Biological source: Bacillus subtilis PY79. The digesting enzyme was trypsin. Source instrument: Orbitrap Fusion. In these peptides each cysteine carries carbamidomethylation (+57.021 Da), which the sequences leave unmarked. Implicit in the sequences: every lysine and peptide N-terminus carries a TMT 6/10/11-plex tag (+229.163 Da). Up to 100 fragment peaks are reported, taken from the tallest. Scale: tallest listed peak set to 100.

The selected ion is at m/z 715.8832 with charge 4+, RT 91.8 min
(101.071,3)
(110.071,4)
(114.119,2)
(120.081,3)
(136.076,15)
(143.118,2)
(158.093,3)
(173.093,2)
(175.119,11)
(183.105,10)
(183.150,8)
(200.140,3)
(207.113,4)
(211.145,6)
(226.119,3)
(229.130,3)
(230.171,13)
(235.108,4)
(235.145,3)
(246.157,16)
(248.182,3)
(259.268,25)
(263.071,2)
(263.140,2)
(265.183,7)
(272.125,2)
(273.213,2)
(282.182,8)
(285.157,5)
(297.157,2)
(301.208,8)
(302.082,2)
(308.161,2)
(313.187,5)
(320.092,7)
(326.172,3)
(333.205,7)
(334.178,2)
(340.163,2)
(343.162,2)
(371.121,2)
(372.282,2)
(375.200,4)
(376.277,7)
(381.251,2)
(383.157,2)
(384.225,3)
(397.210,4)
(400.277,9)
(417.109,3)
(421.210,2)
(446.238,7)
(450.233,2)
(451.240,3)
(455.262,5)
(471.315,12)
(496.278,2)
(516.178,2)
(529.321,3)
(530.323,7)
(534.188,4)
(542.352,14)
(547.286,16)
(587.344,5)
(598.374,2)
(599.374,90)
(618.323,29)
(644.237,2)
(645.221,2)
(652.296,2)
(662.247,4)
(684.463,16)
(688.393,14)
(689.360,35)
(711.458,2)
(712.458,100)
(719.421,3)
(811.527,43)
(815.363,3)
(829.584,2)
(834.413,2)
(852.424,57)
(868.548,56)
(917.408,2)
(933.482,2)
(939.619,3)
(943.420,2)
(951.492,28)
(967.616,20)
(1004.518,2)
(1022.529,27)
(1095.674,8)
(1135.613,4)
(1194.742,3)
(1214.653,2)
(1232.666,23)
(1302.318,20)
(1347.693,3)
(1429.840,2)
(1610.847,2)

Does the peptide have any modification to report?
Yes, this peptide has oxidation on M14.

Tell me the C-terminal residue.
R, arginine.

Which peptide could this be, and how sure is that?
AVAAGIVGVQVDGM(ox)DPLAVYAATAEAR
Confidence: very high, 99%

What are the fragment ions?
immonium Q (101.071), immonium Y (136.076), y1-NH3+ (158.093), int. AT (173.093), y1+ (175.119), int. PL-CO (183.150), int. YA-CO (207.113), int. PL (211.145), y2-NH3+ (229.130), whole tag (230.171), int. YA (235.108), int. VY-CO (235.145), y2+ (246.157), int. M(ox)D (263.071), int. VY (263.140), int. VDG (272.125), a1+ (273.213), int. PLA (282.182), int. GVQ (285.157), b1+ (301.208), int. AAGI (313.187), int. DGM(ox) (320.092), int. DPL (326.172), int. AVY (334.178), int. QVD (343.162), a2+ (372.282), y3+ (375.200), int. PLAV (381.251), int. VGVQ (384.225), int. DPLA (397.210), b2+ (400.277), y4+ (446.238), b3+ (471.315), b4+ (542.352), y5+ (547.286), b5+ (599.374), y6+ (618.323), a6+ (684.463), y7+ (689.360), b6+ (712.458), b7+ (811.527), y8-H2O+ (834.413), y8+ (852.424), b8+ (868.548), y9-H2O+ (933.482), a9+ (939.619), y9+ (951.492), b9+ (967.616), y10-H2O+ (1004.518), y10+ (1022.529), b10+ (1095.674), y11+ (1135.613), b11+ (1194.742), y12-H2O+ (1214.653), y12+ (1232.666), y13+ (1347.693), b15-H2O+ (1610.847)

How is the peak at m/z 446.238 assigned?
That's y4+ at m/z 446.238, in other words the last 4 residues (AEAR), charge 1+.

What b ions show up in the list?
b1, b2, b3, b4, b5, b6, b7, b8, b9, b10 and b11.

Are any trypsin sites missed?
No site was missed.

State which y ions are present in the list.
y1, y2, y3, y4, y5, y6, y7, y8, y9, y10, y11, y12 and y13.